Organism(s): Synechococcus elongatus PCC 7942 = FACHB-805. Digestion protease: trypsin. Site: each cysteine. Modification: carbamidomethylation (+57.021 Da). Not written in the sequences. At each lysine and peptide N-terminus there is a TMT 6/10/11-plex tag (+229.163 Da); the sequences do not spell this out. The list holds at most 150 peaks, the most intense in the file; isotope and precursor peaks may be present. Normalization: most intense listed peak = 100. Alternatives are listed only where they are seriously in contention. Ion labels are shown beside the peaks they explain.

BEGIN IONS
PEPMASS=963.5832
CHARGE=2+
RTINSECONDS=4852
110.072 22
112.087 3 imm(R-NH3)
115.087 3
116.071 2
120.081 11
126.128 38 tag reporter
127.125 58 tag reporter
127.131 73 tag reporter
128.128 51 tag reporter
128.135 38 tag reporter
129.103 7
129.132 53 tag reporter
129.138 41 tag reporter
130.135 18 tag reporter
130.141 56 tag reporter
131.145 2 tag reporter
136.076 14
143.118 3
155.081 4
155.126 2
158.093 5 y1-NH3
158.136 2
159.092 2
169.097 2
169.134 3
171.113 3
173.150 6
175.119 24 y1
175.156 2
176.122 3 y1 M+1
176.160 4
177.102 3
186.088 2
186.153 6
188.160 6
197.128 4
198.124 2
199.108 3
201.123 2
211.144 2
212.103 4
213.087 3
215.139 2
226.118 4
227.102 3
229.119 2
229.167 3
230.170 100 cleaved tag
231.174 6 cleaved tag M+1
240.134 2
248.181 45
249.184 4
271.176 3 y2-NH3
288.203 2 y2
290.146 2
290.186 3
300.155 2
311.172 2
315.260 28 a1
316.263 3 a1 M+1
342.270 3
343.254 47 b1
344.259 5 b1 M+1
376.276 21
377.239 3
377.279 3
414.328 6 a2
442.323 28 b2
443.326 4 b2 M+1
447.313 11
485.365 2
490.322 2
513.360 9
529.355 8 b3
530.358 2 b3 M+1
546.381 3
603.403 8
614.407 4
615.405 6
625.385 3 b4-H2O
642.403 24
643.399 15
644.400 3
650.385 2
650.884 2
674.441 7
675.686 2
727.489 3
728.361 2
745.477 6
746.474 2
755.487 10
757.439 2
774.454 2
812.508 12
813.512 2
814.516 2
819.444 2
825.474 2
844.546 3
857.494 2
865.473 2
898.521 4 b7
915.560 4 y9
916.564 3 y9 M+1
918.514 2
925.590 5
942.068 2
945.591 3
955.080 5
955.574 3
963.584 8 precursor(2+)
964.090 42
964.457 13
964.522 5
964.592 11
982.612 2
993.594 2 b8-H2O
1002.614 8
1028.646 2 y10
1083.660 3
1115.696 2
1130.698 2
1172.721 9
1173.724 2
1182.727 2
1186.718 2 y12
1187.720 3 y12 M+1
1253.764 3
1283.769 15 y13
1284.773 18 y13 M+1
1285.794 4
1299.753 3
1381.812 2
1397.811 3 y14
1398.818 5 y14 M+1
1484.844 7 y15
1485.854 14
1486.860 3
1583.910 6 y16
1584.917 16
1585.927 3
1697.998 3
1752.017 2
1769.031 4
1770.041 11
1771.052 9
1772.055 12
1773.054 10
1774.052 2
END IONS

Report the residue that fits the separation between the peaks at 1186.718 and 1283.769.
The distance between the peaks is 97.051, which fits the residue mass of proline (P), 97.053.

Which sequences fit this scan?
1. IVSNPGTITGSIGVILR | 99%

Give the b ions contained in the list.
b1, b2, b3 and b7.